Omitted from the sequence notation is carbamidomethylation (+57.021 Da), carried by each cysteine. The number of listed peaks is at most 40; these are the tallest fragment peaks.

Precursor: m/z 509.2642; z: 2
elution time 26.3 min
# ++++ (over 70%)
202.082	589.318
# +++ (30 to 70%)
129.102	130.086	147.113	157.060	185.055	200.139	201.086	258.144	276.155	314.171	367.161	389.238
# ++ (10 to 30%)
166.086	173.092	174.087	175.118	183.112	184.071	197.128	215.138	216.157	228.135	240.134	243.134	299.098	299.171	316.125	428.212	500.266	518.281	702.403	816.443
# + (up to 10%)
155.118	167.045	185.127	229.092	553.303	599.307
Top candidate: SNNIAELEK
Estimated probability: 0.99
Modifications: none
Calculated monoisotopic mass: 1016.5138 Da
Intensity explained: 78%
Cleavages seen: 7 of 8
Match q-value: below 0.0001
Observed mass: 1016.514 Da
Residues whose order the peaks leave open: S1-N2
Ions assigned:
202.082 b2
589.318 y5
258.144 y2-18
147.113 y1
129.102 y1-18
276.155 y2
389.238 y3
314.171 IAE internal
201.086 AE internal
130.086 y1-17
185.055 b2-17
200.139 NI-28 internal
243.134 EL internal
518.281 y4
299.098 b3-17
228.135 NI internal
215.138 EL-28 internal
316.125 b3
816.443 y7
184.071 b2-18
299.171 NIA internal
702.403 y6
174.087 a2
173.092 AE-28 internal
428.212 NIAE internal
229.092 NN internal
185.127 IA internal

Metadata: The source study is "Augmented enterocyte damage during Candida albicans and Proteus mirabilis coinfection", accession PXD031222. Species listed for the study: Candida albicans and Proteus mirabilis HI4320. Recorded for this sample: strain: HI4320; medium: KBM cell culture medium; treatment: none (unconditioned medium); time: 5 h. Enzyme: trypsin. MS instrument: Q Exactive HF.